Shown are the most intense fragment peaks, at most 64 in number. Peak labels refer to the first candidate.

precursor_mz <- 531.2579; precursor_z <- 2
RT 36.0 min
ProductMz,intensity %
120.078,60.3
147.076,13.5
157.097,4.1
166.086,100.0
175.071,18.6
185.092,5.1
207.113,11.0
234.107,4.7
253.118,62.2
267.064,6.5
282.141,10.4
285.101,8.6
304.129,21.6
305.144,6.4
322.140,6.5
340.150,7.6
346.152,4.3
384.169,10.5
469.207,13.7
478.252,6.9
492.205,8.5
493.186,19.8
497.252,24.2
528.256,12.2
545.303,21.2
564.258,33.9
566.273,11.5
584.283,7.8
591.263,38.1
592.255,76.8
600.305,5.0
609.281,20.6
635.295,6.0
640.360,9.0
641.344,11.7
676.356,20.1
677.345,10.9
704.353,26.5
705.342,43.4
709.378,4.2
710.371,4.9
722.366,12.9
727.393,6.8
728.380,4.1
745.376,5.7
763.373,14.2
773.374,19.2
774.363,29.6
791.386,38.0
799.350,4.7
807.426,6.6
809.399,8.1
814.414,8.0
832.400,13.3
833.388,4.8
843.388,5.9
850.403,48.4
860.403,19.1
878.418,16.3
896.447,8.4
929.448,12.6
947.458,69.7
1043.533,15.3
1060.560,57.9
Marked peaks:
ion	m/z
y1	166.086
b5-NH3	592.255
y2	253.118
F immonium	120.078
b6-NH3	705.342
b7-H2O	791.386
b6-H2O	704.353
internal-HM[+15.9949]VL	497.252
b5	609.281
b4-NH3	493.186
internal-SS	175.071
b8-H2O	878.418
internal-SS-CO	147.076
b6	722.366
internal-HM[+15.9949]V	384.169
internal-HM[+15.9949]	285.101
b4-H2O	492.205
b7	809.399
y3	340.150
y3-H2O	322.140
b5++	305.144
b3-NH3	346.152
Interpretation: QPHM[+15.9949]VLSSF
Assignment confidence: confident
Not ruled out: -
Modifications: oxidation on M4
Elemental formula: C47H72N12O14S
Mass error: +0.1 ppm
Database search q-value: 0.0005
Neutral mass: 1060.501 Da
Stretches of unproven order: Q1-V5

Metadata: Sampled organism(s): Homo sapiens. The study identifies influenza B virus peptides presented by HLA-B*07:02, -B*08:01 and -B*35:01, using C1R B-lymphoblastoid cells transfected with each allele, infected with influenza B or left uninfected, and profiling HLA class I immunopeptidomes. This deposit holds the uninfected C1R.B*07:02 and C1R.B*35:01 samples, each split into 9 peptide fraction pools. Sample details: strain: C1R.B*07:02; material: B-lymphoblastoid cells; genotype: transfected with HLA-B*07:02; treatment: uninfected; extract: HLA class I peptides immunopurified with W6/32 antibody; fraction: pool 2. Prep note: protease digestion skipped. The measurements were made on Q Exactive.